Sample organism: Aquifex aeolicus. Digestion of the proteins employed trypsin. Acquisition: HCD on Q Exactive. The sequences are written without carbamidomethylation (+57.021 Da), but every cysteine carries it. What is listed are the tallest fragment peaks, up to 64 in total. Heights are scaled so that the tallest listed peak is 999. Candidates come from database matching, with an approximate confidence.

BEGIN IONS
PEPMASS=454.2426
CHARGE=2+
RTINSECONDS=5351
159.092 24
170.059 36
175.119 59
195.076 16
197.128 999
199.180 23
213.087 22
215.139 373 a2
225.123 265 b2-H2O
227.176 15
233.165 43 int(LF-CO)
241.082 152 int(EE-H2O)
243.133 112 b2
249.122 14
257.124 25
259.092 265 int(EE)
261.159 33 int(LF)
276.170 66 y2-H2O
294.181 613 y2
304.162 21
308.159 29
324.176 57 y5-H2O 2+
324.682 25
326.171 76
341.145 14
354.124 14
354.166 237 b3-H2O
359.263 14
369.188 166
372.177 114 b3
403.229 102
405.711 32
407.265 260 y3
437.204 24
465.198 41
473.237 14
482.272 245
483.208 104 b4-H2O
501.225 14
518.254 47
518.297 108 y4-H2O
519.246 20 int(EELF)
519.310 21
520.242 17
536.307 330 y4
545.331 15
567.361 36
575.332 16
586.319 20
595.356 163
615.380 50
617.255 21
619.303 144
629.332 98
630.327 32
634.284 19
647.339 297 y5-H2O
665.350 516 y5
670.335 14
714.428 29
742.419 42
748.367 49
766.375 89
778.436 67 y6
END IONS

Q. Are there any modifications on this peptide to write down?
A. No, none to report.

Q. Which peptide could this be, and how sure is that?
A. ELEELFK (strong)

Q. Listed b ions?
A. b2 and b3.